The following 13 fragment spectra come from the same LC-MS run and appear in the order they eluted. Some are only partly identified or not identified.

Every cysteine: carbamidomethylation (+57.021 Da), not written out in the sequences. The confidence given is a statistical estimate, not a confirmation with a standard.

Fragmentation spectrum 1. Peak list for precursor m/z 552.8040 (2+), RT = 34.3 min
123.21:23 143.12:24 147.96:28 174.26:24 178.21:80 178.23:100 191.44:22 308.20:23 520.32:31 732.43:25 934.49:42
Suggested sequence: AVDSTLK(gg)TR
Est. probability: 90%
Labelled peaks:
143.12,a2
732.43,y5
934.49,y7

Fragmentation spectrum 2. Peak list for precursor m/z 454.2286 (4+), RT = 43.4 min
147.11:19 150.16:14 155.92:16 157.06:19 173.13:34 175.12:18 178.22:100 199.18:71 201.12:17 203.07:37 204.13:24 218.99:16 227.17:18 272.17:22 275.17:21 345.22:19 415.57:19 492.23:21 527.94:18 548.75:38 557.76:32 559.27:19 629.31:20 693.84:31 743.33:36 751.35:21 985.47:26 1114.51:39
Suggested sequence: LLSDATVEK(gg)DESHAGK
Est. probability: 90%
Labelled peaks:
147.11,y1
173.13,int(LS-CO)
199.18,a2
201.12,int(LS)
203.07,int(SD)
204.13,y2
227.17,b2
275.17,y3
548.75,y9-H2O²⁺
557.76,y9²⁺
743.33,y7
985.47,y8
1114.51,y9

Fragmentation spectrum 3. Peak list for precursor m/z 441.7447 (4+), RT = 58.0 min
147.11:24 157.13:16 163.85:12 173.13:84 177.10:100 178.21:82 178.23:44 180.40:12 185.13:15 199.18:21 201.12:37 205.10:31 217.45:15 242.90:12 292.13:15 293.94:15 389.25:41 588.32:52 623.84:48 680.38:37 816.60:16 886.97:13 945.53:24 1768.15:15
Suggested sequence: GFSLLATEDKEALK(gg)K
Est. probability: 95%
Labelled peaks:
147.11,y1
157.13,int(LA-CO)
173.13,int(SL-CO)
177.10,a2
185.13,int(LA)
201.12,int(SL)
205.10,b2
292.13,b3
389.25,y2
588.32,y9²⁺
623.84,y10²⁺
680.38,y11²⁺
945.53,y7

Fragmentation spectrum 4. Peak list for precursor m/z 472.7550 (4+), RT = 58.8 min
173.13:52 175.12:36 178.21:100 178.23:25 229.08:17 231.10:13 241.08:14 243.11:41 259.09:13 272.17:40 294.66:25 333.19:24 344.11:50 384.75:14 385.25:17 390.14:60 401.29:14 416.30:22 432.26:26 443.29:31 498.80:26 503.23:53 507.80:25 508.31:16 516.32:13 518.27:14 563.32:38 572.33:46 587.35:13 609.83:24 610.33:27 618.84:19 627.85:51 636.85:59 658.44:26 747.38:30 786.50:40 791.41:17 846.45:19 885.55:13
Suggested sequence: NQM(ox)LIEEEVQK(gg)LKR
Est. probability: 90%
Close rivals: NQM(ox)LIEEEVQKLK(gg)R [10%]
Labelled peaks (top candidate):
175.12,y1
231.10,int(EE-CO)
241.08,int(EE-H2O)
243.11,b2
259.09,int(EE)
390.14,b3
416.30,y3
443.29,y6²⁺
498.80,y7-H2O²⁺
503.23,b4
507.80,y7²⁺
563.32,y8-H2O²⁺
572.33,y8²⁺
627.85,y9-H2O²⁺
636.85,y9²⁺
658.44,y4
786.50,y5
885.55,y6

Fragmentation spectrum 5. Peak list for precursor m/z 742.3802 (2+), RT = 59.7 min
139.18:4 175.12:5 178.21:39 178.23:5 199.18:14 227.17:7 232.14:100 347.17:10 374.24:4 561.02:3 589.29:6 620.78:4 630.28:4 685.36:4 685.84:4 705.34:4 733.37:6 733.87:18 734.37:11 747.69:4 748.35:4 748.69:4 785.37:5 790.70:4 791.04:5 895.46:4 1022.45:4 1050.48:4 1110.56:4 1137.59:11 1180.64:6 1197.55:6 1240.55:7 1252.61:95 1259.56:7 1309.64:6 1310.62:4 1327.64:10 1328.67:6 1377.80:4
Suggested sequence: K(gg)GTISFFEIDGR
Est. probability: 75%
Labelled peaks:
175.12,y1
232.14,y2
347.17,y3
589.29,y5
733.37,parent-H2O²⁺
733.87,parent-NH3²⁺
895.46,b7
1137.59,b9
1252.61,b10
1309.64,b11

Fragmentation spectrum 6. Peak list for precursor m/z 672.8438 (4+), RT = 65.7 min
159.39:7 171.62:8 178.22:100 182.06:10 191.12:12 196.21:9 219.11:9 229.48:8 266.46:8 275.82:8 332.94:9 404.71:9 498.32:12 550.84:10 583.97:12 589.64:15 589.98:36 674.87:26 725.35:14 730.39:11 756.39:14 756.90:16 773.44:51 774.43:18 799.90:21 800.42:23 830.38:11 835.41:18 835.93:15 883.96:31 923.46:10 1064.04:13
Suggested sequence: AFTK(gg)MASAPASYGSTTTKPMGLLSR
Est. probability: 90%
Labelled peaks:
191.12,a2
219.11,b2
589.64,y17³⁺
674.87,y13²⁺
756.39,y14²⁺
773.44,y7
883.96,y17²⁺
1064.04,y21²⁺

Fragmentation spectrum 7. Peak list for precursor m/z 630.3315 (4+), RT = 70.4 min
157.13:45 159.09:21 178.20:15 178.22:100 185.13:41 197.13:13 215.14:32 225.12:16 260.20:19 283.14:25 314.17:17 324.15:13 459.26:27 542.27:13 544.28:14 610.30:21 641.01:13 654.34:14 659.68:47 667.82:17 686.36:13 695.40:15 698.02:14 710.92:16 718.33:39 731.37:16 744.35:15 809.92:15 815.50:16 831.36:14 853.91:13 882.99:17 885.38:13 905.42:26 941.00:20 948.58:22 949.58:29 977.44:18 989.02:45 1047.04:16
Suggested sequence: ALELDPDNETYKSNLK(gg)IAELK
Est. probability: 60%
Close rivals: ALELDPDNETYKSNLKIAELK(gg) [25%]
Labelled peaks (top candidate):
157.13,a2
185.13,b2
260.20,y2
314.17,b3
659.68,y16³⁺
698.02,y17³⁺
710.92,y11²⁺
815.50,y6
882.99,y14²⁺
989.02,y16²⁺

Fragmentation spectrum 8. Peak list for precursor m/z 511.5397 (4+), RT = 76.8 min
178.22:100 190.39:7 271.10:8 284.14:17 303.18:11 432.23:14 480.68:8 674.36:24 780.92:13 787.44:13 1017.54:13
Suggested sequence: GALLKPWLFTEIK(gg)EQR
Est. probability: 90%
Labelled peaks:
303.18,y2
432.23,y3
674.36,y4
780.92,y11²⁺
787.44,y5
1017.54,y7

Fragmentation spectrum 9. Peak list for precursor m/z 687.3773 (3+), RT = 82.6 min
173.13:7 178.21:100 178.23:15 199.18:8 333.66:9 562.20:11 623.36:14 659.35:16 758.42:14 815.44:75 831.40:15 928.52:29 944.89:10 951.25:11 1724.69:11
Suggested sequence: QDYLK(gg)GLSIIGVQQIDR
Est. probability: 90%
Labelled peaks:
623.36,b10²⁺
659.35,y5
758.42,y6
815.44,y7
928.52,y8

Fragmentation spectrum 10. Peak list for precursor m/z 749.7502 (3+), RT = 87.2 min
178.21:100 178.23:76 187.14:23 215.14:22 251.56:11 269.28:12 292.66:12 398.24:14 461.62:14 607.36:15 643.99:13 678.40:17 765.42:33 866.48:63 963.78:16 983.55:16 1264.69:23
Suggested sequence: EITK(gg)GLNLPTSITSAAFTLR
Est. probability: 90%
Labelled peaks:
215.14,a2
607.36,y5
678.40,y6
765.42,y7
866.48,y8
983.55,b8
1264.69,y12

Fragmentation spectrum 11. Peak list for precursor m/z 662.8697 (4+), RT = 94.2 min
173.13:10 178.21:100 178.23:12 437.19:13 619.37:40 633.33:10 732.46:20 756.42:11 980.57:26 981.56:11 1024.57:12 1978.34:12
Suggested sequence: ISSNPVAK(gg)IIYGDPVTFLPHLPR
Est. probability: 60%
Labelled peaks:
173.13,a2
619.37,y5
732.46,y6
756.42,y13²⁺
980.57,y8
981.56,y16-H2O²⁺
1024.57,b9

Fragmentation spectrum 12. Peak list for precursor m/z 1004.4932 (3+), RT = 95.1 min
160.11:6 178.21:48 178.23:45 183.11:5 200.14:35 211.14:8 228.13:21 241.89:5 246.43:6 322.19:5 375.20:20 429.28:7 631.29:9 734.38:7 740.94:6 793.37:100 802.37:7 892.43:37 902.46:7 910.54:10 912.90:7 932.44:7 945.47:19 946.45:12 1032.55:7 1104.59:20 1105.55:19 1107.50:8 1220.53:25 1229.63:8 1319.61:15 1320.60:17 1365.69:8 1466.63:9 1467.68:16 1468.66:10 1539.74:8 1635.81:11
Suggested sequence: NLFEDQNTLTSICEK(gg)VIVPNMEFR
Est. probability: 90%
Labelled peaks:
200.14,a2
228.13,b2
322.19,y2
375.20,b3
631.29,int(CEK(gg)V)
793.37,y6
892.43,y7
1104.59,y9
1635.81,y12

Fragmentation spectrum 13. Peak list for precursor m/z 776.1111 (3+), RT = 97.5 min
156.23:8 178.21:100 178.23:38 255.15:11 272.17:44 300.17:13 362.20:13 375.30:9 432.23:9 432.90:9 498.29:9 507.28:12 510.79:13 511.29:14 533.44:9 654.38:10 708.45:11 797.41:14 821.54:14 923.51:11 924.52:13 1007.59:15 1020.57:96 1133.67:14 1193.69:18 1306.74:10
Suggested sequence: WLGEPIK(gg)AAILPTSIFLTNK
Est. probability: 90%
Labelled peaks:
272.17,a2
300.17,b2
362.20,y3
510.79,y9²⁺
511.29,y9²⁺ M+1
923.51,y8
1020.57,y9
1133.67,y10
1193.69,b10
1306.74,b11

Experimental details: The sample material stems from Homo sapiens. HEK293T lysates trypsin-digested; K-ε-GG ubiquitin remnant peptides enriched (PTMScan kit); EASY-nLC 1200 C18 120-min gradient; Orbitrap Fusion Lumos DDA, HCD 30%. Sample details: strain: HEK293T; material: cells; genotype: mysterin ATPase mutant (K2426A/K2775A) overexpression; extract: K-ε-GG ubiquitin remnant peptide enrichment. Proteins were cut into peptides with trypsin. Spectra from Orbitrap Fusion Lumos, fragmentation method HCD.